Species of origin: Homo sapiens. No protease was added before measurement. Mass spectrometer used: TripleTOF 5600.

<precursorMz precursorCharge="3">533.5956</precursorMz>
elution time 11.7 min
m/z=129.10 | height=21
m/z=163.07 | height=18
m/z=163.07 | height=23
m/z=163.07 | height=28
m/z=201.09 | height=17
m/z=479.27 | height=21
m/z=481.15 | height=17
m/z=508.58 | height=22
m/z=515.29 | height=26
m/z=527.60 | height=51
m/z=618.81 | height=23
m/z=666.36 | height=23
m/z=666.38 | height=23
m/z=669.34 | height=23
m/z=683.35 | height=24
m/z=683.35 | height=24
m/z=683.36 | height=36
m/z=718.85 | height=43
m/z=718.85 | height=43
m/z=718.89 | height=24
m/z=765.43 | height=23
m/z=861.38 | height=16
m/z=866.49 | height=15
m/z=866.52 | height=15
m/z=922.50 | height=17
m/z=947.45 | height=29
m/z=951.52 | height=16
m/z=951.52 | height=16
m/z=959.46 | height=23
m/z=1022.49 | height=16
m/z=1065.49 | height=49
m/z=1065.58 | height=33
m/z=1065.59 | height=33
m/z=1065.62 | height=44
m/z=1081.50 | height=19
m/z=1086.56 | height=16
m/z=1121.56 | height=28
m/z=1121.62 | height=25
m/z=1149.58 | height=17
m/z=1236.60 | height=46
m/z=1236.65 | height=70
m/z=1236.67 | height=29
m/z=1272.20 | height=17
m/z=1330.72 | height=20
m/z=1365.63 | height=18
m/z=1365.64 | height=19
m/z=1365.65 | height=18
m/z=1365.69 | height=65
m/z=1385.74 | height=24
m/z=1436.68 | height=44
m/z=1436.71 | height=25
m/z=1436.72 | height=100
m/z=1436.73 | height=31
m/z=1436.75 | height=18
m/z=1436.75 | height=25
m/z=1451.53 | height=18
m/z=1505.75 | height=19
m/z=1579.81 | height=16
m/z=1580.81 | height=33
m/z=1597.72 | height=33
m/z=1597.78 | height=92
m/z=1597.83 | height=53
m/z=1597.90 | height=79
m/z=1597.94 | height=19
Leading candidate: SEKELNHLAVDEASG
Posterior probability: 90%
PTMs: none
Explained intensity: 17%
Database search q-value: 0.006
Source protein: Plexin-B2 (PLXNB2, O15031)
Taxon: Homo sapiens
Order not shown by the fragments: S1-L8, S14-G15
Marked peaks:
163.07	y(2)
527.60	precursor-18^3
618.81	b(11)^2
683.35	b(12)^2
718.85	b(13)^2
951.52	b(8)
1022.49	b(9)
1121.62	b(10)
1236.60	b(11)
1365.65	b(12)
1436.71	b(13)
1505.75	b(14)-18